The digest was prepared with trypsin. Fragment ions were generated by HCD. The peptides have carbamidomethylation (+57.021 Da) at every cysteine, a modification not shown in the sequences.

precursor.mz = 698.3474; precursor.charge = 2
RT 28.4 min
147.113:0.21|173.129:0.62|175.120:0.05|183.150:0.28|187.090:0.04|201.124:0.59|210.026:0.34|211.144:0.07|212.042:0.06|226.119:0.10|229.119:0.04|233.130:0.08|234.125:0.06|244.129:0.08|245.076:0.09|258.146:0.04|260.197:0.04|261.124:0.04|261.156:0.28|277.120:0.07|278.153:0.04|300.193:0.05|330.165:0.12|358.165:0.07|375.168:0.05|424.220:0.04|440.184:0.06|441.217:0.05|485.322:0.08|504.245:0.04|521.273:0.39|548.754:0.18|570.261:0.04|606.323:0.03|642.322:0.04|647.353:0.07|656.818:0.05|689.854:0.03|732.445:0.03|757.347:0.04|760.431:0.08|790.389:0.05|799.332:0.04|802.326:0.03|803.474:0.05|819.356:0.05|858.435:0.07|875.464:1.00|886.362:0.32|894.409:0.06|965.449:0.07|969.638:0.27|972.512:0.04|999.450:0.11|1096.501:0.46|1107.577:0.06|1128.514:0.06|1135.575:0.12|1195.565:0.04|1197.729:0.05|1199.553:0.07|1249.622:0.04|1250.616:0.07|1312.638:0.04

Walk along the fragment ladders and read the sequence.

For precursor m/z 698.3474 and charge 2+: neutral mass 1394.680 Da.

y ladder (C-terminus first), start = water + proton (19.018):
y1 147.113: +128.095 = K
y2 278.153: +131.040 = M
y3 441.217: +163.064 = Y
y4 570.261: +129.044 = E
y6 799.332: +229.071 = tentatively D + N, order unknown
y7 886.362: +87.030 = S
y8 999.450: +113.088 = L/I
y9 1096.501: +97.051 = P
y10 1195.565: +99.064 = V
Difference between MH+ and the last y ion: 200.12 = tentatively L/I + S, or T + V, order unknown

b ladder, read from the N-terminal end, beginning with a proton (1.007):
b2 201.124: +200.117 = tentatively L/I + S, or T + V, order unknown
b3 300.193: +99.069 = V

Together the steps give <gap 200.117>VPLS<gap 229.071>EYMK, with each open stretch written as its mass. Any L could be I.

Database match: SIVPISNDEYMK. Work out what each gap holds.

Gap 200.117 -> SI (200.116)
Gap 229.071 -> ND (229.070)
Peptide mass: 1394.675 Da (calculated).

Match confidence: 99%
Marked peaks: 147.113 y1, 173.129 a2, 201.124 b2, 261.124 y2-NH3, 278.153 y2, 300.193 b3, 441.217 y3, 548.754 y9++, 570.261 y4, 799.332 y6, 886.362 y7, 999.450 y8, 1096.501 y9, 1195.565 y10
Likely interfering peptide: RLETFLDPYNK (2+), giving 261.156 y2, 424.220 y3, 521.273 y4, 647.353 b5, 875.464 b7, 972.512 b8, 1135.575 b9, 1249.622 b10